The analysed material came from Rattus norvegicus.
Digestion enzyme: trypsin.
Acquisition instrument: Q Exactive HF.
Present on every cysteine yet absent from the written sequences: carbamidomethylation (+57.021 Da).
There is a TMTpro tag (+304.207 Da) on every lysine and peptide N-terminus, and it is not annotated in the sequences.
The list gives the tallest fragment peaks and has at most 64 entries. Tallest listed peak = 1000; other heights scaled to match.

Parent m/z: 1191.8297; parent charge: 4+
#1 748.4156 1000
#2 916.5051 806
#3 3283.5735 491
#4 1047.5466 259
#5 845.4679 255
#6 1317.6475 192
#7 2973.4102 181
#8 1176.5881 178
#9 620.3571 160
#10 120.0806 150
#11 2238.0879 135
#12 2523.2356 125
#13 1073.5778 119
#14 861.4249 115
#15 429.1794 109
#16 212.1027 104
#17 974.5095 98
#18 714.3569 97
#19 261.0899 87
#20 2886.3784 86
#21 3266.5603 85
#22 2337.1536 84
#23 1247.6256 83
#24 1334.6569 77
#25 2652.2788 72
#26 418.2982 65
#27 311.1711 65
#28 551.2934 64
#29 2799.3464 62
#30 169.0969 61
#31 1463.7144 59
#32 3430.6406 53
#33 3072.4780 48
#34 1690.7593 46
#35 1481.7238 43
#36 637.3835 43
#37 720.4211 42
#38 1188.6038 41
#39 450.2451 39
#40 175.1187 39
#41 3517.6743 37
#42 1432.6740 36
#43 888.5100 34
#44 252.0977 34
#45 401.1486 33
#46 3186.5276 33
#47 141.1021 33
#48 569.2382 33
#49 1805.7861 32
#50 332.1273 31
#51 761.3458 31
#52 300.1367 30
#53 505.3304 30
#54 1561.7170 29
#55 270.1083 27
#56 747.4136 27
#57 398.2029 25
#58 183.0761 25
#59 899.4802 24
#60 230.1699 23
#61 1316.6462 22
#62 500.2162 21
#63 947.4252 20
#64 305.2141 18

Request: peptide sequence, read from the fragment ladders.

The neutral mass calculated from the precursor m/z 1191.8297 and charge 4+ is 4763.290 Da.

Stepping through the y ions from the C-terminus, beginning from water plus a proton (19.018):
y1 175.1187: +156.1009 = R
y3 450.2451: +275.1264 = possibly F + Q (order not shown)
y4 551.2934: +101.0483 = T
y5 714.3569: +163.0635 = Y
y6 861.4249: +147.0680 = F
y7 974.5095: +113.0846 = L/I
y8 1073.5778: +99.0683 = V
y9 1188.6038: +115.0260 = D
y10 1317.6475: +129.0437 = E
y11 1432.6740: +115.0265 = D
y12 1561.7170: +129.0430 = E
y13 1690.7593: +129.0423 = E
y14 1805.7861: +115.0268 = D
y15 2238.0879: +432.3018 = K(+304.21)
y16 2337.1536: +99.0657 = V
y17 2523.2356: +186.0820 = W
y18 2652.2788: +129.0432 = E
y19 2799.3464: +147.0676 = F
y20 2886.3784: +87.0320 = S
y21 2973.4102: +87.0318 = S
y22 3072.4780: +99.0678 = V
y23 3186.5276: +114.0496 = N
y24 3283.5735: +97.0459 = P
y25 3430.6406: +147.0671 = F
y26 3517.6743: +87.0337 = S
From the last y ion up to MH+: 1246.62 = an unresolved gap

b series, N-terminal end first, starting from the mass of a proton (1.007):
b1 418.2982: +417.2909 = L/I with the terminal +304.21
b2 505.3304: +87.0322 = S
b3 620.3571: +115.0267 = D
b4 748.4156: +128.0585 = Q
b5 845.4679: +97.0523 = P
b6 916.5051: +71.0372 = A
b7 1047.5466: +131.0415 = M
b8 1176.5881: +129.0415 = E
b9 1247.6256: +71.0375 = A
b10 1334.6569: +87.0313 = S
b11 1481.7238: +147.0669 = F

Combined: LSDQPAMEASFPNVSSFEWVKDEEDEDVLFYT[275.1264 Da]R. These steps give only the mass of each gap. Mass does not tell L from I, so L stands for either.

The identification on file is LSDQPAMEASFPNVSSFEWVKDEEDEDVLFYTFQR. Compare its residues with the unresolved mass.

Gap 275.1264 -> FQ (275.127)
Its calculated mass is 4763.287 Da, and the precursor gives 4763.290.

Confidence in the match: near certain
Fragment matches: [(120.0806, "imm(F)"), (141.1021, "int PA-CO"), (169.0969, "int PA"), (175.1187, "y1"), (212.1027, "int PN"), (261.0899, "int ME"), (300.1367, "int PAM"), (305.2141, "tag ion"), (311.1711, "int PNV"), (332.1273, "int AME"), (398.2029, "int PNVS"), (418.2982, "b1"), (429.1794, "int PAME"), (450.2451, "y3"), (500.2162, "int PAMEA"), (505.3304, "b2"), (551.2934, "y4"), (620.3571, "b3"), (714.3569, "y5"), (720.4211, "a4"), (748.4156, "b4"), (845.4679, "b5"), (861.4249, "y6"), (888.5100, "a6"), (899.4802, "b6-NH3"), (916.5051, "b6"), (974.5095, "y7"), (1047.5466, "b7"), (1073.5778, "y8"), (1176.5881, "b8"), (1188.6038, "y9"), (1247.6256, "b9"), (1316.6462, "b10-H2O"), (1317.6475, "y10"), (1334.6569, "b10"), (1432.6740, "y11"), (1463.7144, "b11-H2O"), (1481.7238, "b11"), (1561.7170, "y12"), (1690.7593, "y13"), (1805.7861, "y14"), (2238.0879, "y15"), (2337.1536, "y16"), (2523.2356, "y17"), (2652.2788, "y18"), (2799.3464, "y19"), (2886.3784, "y20"), (2973.4102, "y21"), (3072.4780, "y22"), (3186.5276, "y23"), (3266.5603, "y24-NH3"), (3283.5735, "y24"), (3430.6406, "y25"), (3517.6743, "y26")]